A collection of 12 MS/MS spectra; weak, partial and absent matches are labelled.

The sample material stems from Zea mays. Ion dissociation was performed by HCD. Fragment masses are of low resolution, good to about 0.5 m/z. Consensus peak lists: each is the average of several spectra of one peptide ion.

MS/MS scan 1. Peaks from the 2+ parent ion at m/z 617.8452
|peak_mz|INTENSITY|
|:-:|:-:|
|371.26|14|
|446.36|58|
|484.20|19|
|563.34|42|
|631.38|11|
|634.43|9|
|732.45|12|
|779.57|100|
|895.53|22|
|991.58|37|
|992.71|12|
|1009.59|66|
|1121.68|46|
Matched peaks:
mz,ion
446.36,y4
779.57,y6
1121.68,y9
991.58,y8-NH3
992.71,y8-NH3 M+1
Peptide: LLNDWFVSIK, 90%

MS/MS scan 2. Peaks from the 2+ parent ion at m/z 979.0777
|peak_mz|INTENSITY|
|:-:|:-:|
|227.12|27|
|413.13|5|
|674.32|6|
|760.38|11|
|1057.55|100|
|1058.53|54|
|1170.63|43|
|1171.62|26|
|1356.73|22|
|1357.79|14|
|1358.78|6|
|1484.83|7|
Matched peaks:
mz,ion
760.38,y8
1057.55,y11
1170.63,y12
1356.73,y14
1484.83,y15
227.12,b2
1058.53,y11 M+1
1171.62,y12 M+1
1357.79,y14 M+1
Peptide: LLVFQSVLPSLGIGSLSAR, 90%

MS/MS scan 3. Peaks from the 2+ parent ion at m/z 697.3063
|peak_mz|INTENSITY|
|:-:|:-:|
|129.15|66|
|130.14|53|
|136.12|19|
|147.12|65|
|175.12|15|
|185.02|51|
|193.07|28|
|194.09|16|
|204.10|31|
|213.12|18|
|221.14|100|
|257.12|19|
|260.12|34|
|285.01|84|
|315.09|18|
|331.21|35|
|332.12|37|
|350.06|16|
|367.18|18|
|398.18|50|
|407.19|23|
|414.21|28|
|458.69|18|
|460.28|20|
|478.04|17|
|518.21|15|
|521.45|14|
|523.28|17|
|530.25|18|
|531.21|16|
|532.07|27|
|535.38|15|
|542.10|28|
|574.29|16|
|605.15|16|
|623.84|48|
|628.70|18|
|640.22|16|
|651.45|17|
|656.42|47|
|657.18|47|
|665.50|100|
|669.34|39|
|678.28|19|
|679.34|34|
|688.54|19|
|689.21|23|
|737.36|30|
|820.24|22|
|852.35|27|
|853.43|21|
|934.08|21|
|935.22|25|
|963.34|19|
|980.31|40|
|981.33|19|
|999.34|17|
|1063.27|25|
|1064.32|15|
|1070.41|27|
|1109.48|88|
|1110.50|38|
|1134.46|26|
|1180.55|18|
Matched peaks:
mz,ion
147.12,y1
260.12,y2
331.21,y3
460.28,y4
574.29,y5
737.36,y6
852.35,y7
980.31,y8
1109.48,y9
623.84,y10(2+)
285.01,b2
414.21,b3
542.10,b4
657.18,b5
820.24,b6
1063.27,b8
1134.46,b9
129.15,y1-H2O
640.22,b5-NH3
257.12,a2
688.54,prec-H2O(2+)
136.12,immonium Y
981.33,y8 M+1
1064.32,b8 M+1
1110.50,y9 M+1
Peptide: M(+15.99)HEQDYNEALK, 99%

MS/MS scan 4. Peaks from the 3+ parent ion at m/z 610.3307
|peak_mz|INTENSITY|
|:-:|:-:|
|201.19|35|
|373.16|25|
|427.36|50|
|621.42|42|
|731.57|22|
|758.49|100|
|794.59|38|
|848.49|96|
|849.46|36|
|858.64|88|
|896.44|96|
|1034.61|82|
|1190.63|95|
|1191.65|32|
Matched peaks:
mz,ion
848.49,y8
1034.61,y10
1190.63,y12
794.59,y17(2+)
858.64,y19(2+)
621.42,b8-H2O
849.46,y8 M+1
1191.65,y12 M+1
Peptide: LAGGGVALGVSVHHGVADGR, 90%

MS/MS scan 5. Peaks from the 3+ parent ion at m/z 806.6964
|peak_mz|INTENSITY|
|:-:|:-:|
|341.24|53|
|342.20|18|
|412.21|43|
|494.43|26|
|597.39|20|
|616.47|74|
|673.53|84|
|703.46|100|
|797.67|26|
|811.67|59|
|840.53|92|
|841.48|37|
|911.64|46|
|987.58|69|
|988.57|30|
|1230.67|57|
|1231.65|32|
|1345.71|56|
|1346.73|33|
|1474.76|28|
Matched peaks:
mz,ion
616.47,y6
703.46,y7
840.53,y8
987.58,y9
494.43,y9(2+)
1230.67,y11
1345.71,y12
673.53,y12(2+)
1474.76,y13
811.67,y14(2+)
911.64,y16(2+)
341.24,b3
412.21,b4
597.39,b6
841.48,y8 M+1
988.57,y9 M+1
1231.65,y11 M+1
1346.73,y12 M+1
Peptide: NPEANAEAFEN(+0.98)GWFHSGDLGVR, 99%

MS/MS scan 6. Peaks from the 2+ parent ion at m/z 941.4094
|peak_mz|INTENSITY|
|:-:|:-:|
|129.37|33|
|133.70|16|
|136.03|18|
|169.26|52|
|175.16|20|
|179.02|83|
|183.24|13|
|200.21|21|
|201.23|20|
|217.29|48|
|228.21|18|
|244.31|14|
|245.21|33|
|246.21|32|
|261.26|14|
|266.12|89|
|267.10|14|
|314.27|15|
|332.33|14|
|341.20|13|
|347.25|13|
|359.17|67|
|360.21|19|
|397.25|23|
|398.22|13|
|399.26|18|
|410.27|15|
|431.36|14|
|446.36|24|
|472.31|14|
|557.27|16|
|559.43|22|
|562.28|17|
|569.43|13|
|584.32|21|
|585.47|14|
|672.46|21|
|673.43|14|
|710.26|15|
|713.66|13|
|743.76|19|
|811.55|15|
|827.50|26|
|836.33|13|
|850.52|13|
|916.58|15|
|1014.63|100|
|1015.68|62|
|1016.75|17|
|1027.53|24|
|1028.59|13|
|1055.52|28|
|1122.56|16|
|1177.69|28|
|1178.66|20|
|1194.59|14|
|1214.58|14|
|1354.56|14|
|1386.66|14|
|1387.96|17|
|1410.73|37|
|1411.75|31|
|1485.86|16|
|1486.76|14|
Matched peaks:
mz,ion
179.02,y1
266.12,y2
397.25,y3
827.50,y7
1122.56,y10
1410.73,y13
245.21,b2
359.17,b3
472.31,b4
1055.52,b10
1386.66,b13
1485.86,b14
341.20,b3-H2O
672.46,b6-NH3
217.29,a2
360.21,b3 M+1
1411.75,y13 M+1
1486.76,b14 M+1
Peptide: LMNLGC(+57.02)ATGHPSFVMSC(+57.02), 99%

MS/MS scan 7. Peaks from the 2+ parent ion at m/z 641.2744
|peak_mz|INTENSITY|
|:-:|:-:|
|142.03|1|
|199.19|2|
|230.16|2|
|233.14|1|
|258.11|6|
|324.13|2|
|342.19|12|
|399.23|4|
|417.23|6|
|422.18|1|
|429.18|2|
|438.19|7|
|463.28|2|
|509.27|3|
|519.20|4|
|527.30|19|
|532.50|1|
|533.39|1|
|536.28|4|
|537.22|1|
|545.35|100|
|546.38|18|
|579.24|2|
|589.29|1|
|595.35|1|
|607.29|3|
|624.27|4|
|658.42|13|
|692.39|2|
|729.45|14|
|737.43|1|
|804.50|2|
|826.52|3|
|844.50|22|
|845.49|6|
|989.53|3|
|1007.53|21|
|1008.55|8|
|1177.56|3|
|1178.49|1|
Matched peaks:
mz,ion
545.35,y5
658.42,y6
729.45,y7
844.50,y8
1007.53,y9
438.19,b3
624.27,b5
737.43,b6
527.30,y5-H2O
826.52,y8-H2O
989.53,y9-H2O
258.11,b2-NH3
536.28,b4-NH3
607.29,b5-NH3
537.22,b4-NH3 M+1
546.38,y5 M+1
845.49,y8 M+1
1008.55,y9 M+1
Peptide: NC(+57.02)YDALPEN(+0.98)GK, 99%

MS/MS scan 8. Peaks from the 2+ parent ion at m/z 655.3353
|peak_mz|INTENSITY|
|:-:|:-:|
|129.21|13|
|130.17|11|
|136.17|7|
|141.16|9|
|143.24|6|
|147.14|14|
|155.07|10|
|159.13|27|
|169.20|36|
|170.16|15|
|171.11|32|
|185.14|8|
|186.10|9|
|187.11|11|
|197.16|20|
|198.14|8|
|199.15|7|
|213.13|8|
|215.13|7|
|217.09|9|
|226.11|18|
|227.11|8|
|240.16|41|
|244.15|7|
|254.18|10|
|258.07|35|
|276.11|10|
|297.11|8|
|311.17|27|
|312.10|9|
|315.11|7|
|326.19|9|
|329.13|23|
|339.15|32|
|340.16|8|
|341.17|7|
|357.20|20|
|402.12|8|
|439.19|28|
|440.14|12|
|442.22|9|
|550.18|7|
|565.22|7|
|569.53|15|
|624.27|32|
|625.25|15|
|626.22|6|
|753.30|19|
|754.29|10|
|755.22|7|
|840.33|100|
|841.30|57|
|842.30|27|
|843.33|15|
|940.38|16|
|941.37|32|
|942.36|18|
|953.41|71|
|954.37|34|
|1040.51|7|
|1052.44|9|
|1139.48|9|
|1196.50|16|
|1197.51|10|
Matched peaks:
mz,ion
147.14,y1
276.11,y2
439.19,y3
624.27,y5
753.30,y6
840.33,y7
953.41,y8
1052.44,y9
1139.48,y10
1196.50,y11
171.11,b2
258.07,b3
357.20,b4
550.18,y4-NH3
240.16,b3-H2O
339.15,b4-H2O
143.24,a2
329.13,a4
442.22,a5
136.17,immonium Y
625.25,y5 M+1
754.29,y6 M+1
841.30,y7 M+1
954.37,y8 M+1
1197.51,y11 M+1
Peptide: LGSVISEGQYEK, 99%

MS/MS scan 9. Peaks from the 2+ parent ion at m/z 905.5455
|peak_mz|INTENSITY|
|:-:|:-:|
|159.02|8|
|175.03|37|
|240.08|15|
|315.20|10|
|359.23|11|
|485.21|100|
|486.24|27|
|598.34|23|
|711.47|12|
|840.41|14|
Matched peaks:
mz,ion
485.21,y4
598.34,y5
711.47,y6
840.41,b7-H2O
486.24,y4 M+1
Peptide: LFVIEQQIGALLPLQK, 60%

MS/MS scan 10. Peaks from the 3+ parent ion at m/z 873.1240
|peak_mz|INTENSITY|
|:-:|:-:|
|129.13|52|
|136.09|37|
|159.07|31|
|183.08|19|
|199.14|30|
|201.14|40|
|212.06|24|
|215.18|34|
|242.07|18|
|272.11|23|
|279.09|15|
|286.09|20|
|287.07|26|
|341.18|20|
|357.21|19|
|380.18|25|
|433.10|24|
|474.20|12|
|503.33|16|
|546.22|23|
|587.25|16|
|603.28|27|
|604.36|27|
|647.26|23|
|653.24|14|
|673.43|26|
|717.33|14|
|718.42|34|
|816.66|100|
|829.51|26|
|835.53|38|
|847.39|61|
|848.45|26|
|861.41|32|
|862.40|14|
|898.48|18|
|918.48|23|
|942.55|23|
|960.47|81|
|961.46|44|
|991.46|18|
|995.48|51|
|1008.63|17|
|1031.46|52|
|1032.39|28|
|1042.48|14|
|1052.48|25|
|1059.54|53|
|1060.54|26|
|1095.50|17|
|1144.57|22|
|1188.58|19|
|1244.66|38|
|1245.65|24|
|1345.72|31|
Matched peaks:
mz,ion
503.33,y4
604.36,y5
718.42,y6
847.39,y7
960.47,y8
1059.54,y9
1244.66,y11
1345.72,y12
673.43,y12(2+)
816.66,y22(3+)
835.53,y23(3+)
603.28,b6
1031.46,b10
1144.57,b11
129.13,y1-H2O
357.21,y3-NH3
587.25,y5-NH3
1042.48,y9-NH3
898.48,b9-H2O
829.51,b16(2+) or y7-H2O
942.55,y8-H2O or y17-H2O(2+)
848.45,y7 M+1
961.46,y8 M+1
1032.39,b10 M+1
1060.54,y9 M+1
1245.65,y11 M+1
Peptide: LGPGMM(+15.99)ITVDLQTGQVLENTEVKK, 55%; else LGPGM(+15.99)MITVDLQTGQVLENTEVKK, 35%
The doubt is over which residue is modified.

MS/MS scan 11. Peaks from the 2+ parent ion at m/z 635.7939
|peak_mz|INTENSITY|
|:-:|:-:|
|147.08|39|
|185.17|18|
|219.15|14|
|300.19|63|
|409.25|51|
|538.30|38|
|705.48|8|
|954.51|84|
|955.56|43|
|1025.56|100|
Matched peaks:
mz,ion
147.08,y1
409.25,y3
538.30,y4
954.51,y8
1025.56,y9
300.19,b3-NH3
705.48,a7
955.56,y8 M+1
Peptide: NMATLMAEFDK, 99%

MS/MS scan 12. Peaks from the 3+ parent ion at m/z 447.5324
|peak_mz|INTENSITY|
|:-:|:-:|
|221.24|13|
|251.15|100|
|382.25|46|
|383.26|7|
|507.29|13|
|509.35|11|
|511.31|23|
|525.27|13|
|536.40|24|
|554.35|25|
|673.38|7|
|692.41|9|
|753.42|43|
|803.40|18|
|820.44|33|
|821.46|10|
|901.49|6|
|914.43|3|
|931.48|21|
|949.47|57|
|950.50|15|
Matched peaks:
mz,ion
554.35,y4
820.44,y6
949.47,y7
536.40,y4-H2O
673.38,y5-H2O
803.40,y6-NH3
931.48,y7-H2O
507.29,b8-H2O(2+)
251.15,a2
821.46,y6 M+1
950.50,y7 M+1
Peptide: MFLEEHEDYK, 90%